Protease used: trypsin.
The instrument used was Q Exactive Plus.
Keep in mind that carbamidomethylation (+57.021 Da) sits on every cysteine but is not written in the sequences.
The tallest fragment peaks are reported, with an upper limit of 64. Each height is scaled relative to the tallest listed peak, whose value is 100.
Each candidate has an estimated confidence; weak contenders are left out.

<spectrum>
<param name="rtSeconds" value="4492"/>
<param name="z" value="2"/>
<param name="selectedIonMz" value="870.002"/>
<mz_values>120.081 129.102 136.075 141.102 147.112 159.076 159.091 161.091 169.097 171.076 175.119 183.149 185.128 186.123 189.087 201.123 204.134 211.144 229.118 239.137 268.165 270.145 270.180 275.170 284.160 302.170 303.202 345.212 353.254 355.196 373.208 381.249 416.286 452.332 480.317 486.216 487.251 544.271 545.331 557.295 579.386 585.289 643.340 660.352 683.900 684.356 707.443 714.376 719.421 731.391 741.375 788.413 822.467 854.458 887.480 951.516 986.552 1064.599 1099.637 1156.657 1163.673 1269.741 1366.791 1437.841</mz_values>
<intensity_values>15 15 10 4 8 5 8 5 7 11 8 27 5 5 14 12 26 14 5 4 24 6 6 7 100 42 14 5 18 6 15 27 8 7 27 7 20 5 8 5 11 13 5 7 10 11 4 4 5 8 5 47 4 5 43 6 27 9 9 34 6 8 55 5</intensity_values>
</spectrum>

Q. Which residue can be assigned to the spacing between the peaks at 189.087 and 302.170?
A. Delta = 113.083; match: leucine or isoleucine (L/I) (residue mass 113.084).

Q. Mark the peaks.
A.
y1-H2O: 129.102
internal AP-CO: 141.102
y1: 147.112
a2: 161.091
internal AP: 169.097
b2-H2O: 171.076
internal PL-CO: 183.149
internal LA: 185.128
y2-H2O: 186.123
b2: 189.087
y2: 204.134
internal PL: 211.144
internal PLG: 268.165
internal GLV: 270.180
b3-H2O: 284.160
b3: 302.170
y3: 303.202
a4: 345.212
b4-H2O: 355.196
b4: 373.208
internal PLGL: 381.249
y4: 416.286
internal PLGLV: 480.317
y5: 545.331
internal PLGLVV: 579.386
y6: 660.352
y14(2+): 683.900
y15(2+): 719.421
y7: 731.391
y8: 788.413
y9: 887.480
y10: 986.552
y11: 1099.637
y12: 1156.657
y13: 1269.741
y14: 1366.791
y15: 1437.841

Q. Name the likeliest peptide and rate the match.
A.
1. STLAPLGLVVGADELVGK (prob. 99%)

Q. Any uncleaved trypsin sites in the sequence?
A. No missed cleavages.

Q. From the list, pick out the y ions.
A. y1, y2, y3, y4, y5, y6, y7, y8, y9, y10, y11, y12, y13, y14 and y15.